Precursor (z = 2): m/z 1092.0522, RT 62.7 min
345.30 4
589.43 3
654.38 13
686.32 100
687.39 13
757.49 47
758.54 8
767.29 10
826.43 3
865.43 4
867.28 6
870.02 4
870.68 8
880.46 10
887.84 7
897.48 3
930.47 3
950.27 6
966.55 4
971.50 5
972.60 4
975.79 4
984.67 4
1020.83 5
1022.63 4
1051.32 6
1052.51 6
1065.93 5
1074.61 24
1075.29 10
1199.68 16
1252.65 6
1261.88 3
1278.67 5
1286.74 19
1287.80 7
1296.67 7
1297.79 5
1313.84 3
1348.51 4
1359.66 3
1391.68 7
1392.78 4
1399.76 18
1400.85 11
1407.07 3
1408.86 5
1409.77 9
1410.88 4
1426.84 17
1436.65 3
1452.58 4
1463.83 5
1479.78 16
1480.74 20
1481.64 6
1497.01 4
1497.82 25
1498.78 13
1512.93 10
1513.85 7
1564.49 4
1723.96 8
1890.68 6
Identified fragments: y3 at 345.30, y5 at 589.43, y6 at 686.32, y7 at 757.49, y8 at 870.68, y9 at 971.50, y11 at 1199.68, y12 at 1286.74, y13 at 1399.76, y14 at 1512.93, b8 at 897.48, b9 at 984.67, b12 at 1313.84, b13 at 1426.84, b14 at 1497.82, b16 at 1723.96, b6-NH3 at 654.38, b8-NH3 at 880.46, b9-H2O at 966.55, b12-NH3 at 1296.67, b13-H2O at 1408.86, b13-NH3 at 1409.77, b14-H2O at 1479.78, b14-NH3 at 1480.74, y6 iso1 at 687.39, y7 iso1 at 758.54, y12 iso1 at 1287.80, b12-NH3 iso1 at 1297.79, y13 iso1 at 1400.85, b13-NH3 iso1 at 1410.88, b14-NH3 iso1 at 1481.64, b14 iso1 at 1498.78, y14 iso1 at 1513.85
Call: QGIENEILSNNTLAPEDAVR
Est. probability: 99%
PTMs: none
Calculated mass: 2182.0866 Da
Error: +1.5 ppm
Explained intensity: 72%
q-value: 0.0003
Neutral mass: 2182.090 Da

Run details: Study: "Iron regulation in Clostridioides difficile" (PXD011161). Species: Clostridioides difficile 050-P50-2011. Sample conditions: material: cells (cytoplasmic proteome); genotype: wild type; treatment: low iron; dose: 0.2 µM iron; time: exponential growth phase; medium: Clostridium difficile minimal medium (CDMM). Protein digestion was performed with trypsin. Acquisition: CID on LTQ Orbitrap Elite. Expect fragment mass errors of up to 0.5 m/z.